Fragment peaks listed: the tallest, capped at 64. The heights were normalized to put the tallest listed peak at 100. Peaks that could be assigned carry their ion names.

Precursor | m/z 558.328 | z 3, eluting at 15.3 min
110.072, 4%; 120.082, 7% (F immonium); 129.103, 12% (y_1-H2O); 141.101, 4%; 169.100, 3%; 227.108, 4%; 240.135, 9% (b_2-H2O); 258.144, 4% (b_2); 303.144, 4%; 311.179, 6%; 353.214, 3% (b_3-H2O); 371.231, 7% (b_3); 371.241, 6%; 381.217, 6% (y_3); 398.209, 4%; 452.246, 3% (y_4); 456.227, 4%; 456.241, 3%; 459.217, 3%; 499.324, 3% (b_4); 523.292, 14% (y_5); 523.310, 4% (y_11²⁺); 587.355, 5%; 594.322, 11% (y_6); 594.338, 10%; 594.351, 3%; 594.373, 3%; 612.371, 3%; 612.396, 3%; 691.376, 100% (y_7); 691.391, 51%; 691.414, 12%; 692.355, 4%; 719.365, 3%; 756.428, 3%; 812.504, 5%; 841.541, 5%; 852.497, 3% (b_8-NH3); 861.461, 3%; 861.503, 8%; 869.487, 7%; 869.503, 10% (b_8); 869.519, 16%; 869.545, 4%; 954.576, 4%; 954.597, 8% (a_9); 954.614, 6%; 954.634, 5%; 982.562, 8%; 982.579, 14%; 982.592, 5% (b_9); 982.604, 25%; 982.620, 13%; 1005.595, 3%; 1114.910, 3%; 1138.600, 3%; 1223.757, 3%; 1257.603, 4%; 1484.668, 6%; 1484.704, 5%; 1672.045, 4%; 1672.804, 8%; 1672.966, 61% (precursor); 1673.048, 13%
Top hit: KELKEALGIPAAASFK
Probability correct: 99%
Calculated mass: 1671.9560 Da
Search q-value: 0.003
Source protein: Bifunctional purine biosynthesis protein ATIC (ATIC, P31939)
Organism: Homo sapiens

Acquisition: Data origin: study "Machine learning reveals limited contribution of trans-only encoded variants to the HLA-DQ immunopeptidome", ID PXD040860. The sample derives from Homo sapiens. Conditions of this sample: run type: fraction series; strain: IHW09090; material: HLA-homozygous B lymphoblastoid cells; medium: RPMI with 15% fetal bovine serum and sodium pyruvate; extract: HLA-DQ-bound peptides (SPVL3 antibody affinity eluate); fraction: RP-HPLC fraction 21. The peptides were not produced by a protease digestion step. Instrument: TripleTOF 5600.